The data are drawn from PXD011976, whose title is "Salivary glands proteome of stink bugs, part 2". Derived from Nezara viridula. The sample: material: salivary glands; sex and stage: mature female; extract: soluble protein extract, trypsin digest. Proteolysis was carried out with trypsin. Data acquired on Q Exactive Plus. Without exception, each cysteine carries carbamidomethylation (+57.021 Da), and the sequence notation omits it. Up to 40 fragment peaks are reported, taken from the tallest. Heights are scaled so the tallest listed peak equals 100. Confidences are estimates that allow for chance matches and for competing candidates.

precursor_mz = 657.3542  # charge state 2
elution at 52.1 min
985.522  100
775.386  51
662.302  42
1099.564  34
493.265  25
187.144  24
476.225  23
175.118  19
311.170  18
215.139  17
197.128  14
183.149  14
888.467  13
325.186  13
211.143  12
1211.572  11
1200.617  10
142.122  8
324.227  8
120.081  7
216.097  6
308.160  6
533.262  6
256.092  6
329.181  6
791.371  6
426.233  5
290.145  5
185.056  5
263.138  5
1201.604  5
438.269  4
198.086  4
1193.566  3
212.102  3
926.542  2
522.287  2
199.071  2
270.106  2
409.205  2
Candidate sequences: {"ITNPILWWDR": 0.99}
Molecular formula: C63H92N16O15
Calculated monoisotopic mass: 1312.6928 Da
Precursor mass error: +0.8 ppm
Explained intensity: 87%
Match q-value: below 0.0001
Protein match: Beta-glucuronidase (NEZAVI_LOCUS7816, A0A9P0MPG5)
Residues: 262-271
Measured neutral mass: 1312.694 Da
Peak identities:
m/z 175.118: y1
m/z 290.145: y2
m/z 476.225: y3
m/z 662.302: y4
m/z 775.386: y5
m/z 888.467: y6
m/z 985.522: y7
m/z 493.265: y7^2
m/z 1099.564: y8
m/z 1200.617: y9
m/z 215.139: b2
m/z 329.181: b3
m/z 426.233: b4
m/z 197.128: b2-18
m/z 311.170: b3-18
m/z 409.205: b4-17
m/z 522.287: b5-17
m/z 187.144: a2
m/z 183.149: internal PI-28
m/z 198.086: internal TN-18
m/z 211.143: internal PI
m/z 212.102: internal NP
m/z 216.097: internal TN
m/z 324.227: internal PIL
m/z 325.186: internal NPI
m/z 438.269: internal NPIL